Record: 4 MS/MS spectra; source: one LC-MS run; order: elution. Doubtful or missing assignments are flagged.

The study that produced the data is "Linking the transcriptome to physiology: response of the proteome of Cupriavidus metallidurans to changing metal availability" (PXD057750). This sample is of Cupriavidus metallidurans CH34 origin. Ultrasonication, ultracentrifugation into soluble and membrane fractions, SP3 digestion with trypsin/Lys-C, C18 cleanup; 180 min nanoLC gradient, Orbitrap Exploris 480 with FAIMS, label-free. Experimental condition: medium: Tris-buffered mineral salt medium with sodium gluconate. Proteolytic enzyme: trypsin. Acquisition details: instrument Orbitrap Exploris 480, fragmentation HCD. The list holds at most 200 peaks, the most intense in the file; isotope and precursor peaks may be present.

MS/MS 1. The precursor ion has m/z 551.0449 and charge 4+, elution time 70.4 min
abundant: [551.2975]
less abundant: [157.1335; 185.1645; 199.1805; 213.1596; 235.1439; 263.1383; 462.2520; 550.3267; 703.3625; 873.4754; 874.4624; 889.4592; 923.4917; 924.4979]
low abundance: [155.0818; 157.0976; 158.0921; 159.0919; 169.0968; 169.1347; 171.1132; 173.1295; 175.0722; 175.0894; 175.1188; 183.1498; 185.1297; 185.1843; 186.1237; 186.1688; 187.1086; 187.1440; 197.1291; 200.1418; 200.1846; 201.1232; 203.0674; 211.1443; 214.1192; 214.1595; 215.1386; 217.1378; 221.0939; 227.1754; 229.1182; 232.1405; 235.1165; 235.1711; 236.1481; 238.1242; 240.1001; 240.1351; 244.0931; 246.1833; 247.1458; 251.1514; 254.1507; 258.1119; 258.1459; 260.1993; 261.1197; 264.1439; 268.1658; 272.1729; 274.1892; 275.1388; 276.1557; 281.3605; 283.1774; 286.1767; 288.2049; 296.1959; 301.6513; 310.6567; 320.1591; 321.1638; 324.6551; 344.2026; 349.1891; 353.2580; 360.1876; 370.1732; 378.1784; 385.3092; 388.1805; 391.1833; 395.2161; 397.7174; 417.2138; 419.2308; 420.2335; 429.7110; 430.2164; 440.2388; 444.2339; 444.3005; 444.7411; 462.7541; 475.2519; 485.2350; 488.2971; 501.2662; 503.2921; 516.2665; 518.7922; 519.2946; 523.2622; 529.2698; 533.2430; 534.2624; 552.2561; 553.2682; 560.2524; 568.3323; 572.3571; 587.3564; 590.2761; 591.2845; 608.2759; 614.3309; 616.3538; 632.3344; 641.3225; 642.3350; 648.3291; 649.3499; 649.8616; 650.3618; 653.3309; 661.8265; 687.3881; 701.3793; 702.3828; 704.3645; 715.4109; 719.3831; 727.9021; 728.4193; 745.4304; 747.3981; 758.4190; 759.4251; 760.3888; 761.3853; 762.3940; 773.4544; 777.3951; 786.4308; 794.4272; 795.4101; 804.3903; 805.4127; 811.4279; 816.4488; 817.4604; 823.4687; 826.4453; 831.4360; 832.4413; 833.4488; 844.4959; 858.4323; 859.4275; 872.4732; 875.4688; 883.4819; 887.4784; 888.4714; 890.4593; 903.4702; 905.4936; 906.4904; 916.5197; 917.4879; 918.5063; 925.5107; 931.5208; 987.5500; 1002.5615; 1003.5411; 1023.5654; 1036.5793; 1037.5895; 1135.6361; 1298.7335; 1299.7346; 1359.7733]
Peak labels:
276.1557 y2 +EK
391.1833 y3 +D
641.3225 y5 +HL
826.4453 y6 +K[+57.0215]
923.4917 y7 +P
462.2520 y7²⁺
1036.5793 y8 +L
518.7922 y8²⁺
1135.6361 y9 +V
568.3323 y9²⁺
1298.7335 y10 +Y
649.8616 y10²⁺
727.9021 y12²⁺ +GV
203.0674 b2 +DS
388.1805 b4 +GK
324.6551 b6²⁺ +YP
804.3903 b8 +VG
903.4702 b9 +V
258.1459 y2-H2O
905.4936 y7-H2O
719.3831 y12-NH3²⁺
370.1732 b4-H2O
533.2430 b5-H2O
175.0722 a2
360.1876 a4
875.4688 a9
254.1507 int PVG
320.1591 int GVY
349.1891 int GKY
417.2138 int YPVG
419.2308 int VGVY
420.2335 int PK[+57.0215]H
551.2975 int K[+57.0215]HLD
777.3951 int PK[+57.0215]HLDE
321.1638 int GVY 13C
462.7541 y7²⁺ 13C
519.2946 y8²⁺ 13C
650.3618 y10²⁺ 13C
906.4904 y7-H2O 13C
924.4979 y7 13C
1037.5895 y8 13C
1299.7346 y10 13C
First choice: DSGKYPVGVYVLPK[+57.0215]HLDEK 85%
Mods: carbamidomethylation on K14
Calculated mass: 2200.1528 Da
Species: Cupriavidus metallidurans

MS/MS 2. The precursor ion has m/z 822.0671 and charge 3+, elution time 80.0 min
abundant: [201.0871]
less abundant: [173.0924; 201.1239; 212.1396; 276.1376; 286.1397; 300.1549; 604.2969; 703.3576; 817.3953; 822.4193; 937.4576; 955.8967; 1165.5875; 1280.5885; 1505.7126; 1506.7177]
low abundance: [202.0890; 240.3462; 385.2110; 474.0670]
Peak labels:
604.2969 y6
703.3576 y7 +V
937.4576 y9 +SF
1165.5875 y11 +EV
1280.5885 y12 +N[+0.9840]
1505.7126 y14 +PQ
817.3953 y15²⁺ +K
201.0871 b2 +AE
300.1549 b3 +V
173.0924 a2
276.1376 int M[+15.9949]K
286.1397 int VAD
202.0890 b2 13C
1506.7177 y14 13C
First choice: AEVADVVM[+15.9949]KPQN[+0.9840]EVSFVGDDAVK 80%; alternatively AEVADVVM[+15.9949]KPQ[+0.9840]NEVSFVGDDAVK 5%
Species: Cupriavidus metallidurans

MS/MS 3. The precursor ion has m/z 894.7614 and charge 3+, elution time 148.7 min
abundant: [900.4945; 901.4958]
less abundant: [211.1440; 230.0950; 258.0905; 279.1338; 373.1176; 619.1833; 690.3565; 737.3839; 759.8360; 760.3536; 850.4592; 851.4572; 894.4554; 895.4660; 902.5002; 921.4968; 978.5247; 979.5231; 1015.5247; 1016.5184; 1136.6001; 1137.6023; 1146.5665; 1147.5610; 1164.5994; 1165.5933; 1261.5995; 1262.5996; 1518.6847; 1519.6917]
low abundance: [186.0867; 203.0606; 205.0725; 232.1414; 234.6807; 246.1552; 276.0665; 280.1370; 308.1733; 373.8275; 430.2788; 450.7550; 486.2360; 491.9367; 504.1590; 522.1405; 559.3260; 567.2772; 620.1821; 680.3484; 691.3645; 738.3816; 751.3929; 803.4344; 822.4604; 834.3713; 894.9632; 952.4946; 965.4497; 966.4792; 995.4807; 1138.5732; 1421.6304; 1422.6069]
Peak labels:
246.1552 y2 +AR
430.2788 y4 +LA
559.3260 y5 +E
690.3565 y6 +M
803.4344 y7 +I
900.4945 y8 +P
450.7550 y8²⁺
1015.5247 y9 +D
1146.5665 y10 +M
1261.5995 y11 +D
1421.6304 y12 +C[+57.0215]
1518.6847 y13 +P
759.8360 y13²⁺
737.3839 b6
850.4592 b7 +L
921.4968 b8 +A
978.5247 b9 +G
1164.5994 b10 +W
834.3713 b14²⁺
822.4604 a7
1136.6001 a10
211.1440 int PI
230.0950 int PC[+57.0215]-CO
258.0905 int PC[+57.0215]
276.0665 int C[+57.0215]D
373.1176 int PC[+57.0215]D
504.1590 int PC[+57.0215]DM
619.1833 int PC[+57.0215]DMD
620.1821 int PC[+57.0215]DMD 13C
691.3645 y6 13C
738.3816 b6 13C
851.4572 b7 13C
901.4958 y8 13C
902.5002 y8 13C2
979.5231 b9 13C
1137.6023 a10 13C
1147.5610 y10 13C
1165.5933 b10 13C
1262.5996 y11 13C
1519.6917 y13 13C
First choice: [+57.0215]-AVIC[+57.0215]VHLAGWPC[+57.0215]DMDPIMELAAR 40%; alternatively AVIC[+57.0215]VH[+57.0215]LAGWPC[+57.0215]DMDPIMELAAR 30%

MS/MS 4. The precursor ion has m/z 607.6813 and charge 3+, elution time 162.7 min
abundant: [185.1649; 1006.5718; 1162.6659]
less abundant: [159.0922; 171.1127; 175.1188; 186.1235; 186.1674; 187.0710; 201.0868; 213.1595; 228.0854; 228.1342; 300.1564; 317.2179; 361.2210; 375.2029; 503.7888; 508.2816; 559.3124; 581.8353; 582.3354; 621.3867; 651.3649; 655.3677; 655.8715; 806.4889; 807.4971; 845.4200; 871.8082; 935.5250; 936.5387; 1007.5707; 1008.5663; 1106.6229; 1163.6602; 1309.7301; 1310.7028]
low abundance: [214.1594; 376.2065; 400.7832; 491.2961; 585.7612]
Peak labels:
175.1188 y1 +R
361.2210 y3 +SV
508.2816 y4 +F
806.4889 y6 +K[+57.0215]L
935.5250 y7 +E
1006.5718 y8 +A
503.7888 y8²⁺
1162.6659 y10 +GV
581.8353 y10²⁺
1309.7301 y11 +F
655.3677 y11²⁺
213.1595 b2 +VL
185.1649 a2
171.1127 int GL
187.0710 int EG
201.0868 int AE
228.1342 int GVA
300.1564 int LEG
375.2029 int GLFG
186.1674 a2 13C
582.3354 y10²⁺ 13C
655.8715 y11²⁺ 13C
807.4971 y6 13C
1007.5707 y8 13C
1008.5663 y8 13C2
1163.6602 y10 13C
First choice: VLEGLFGVAEK[+57.0215]LFSVR 75%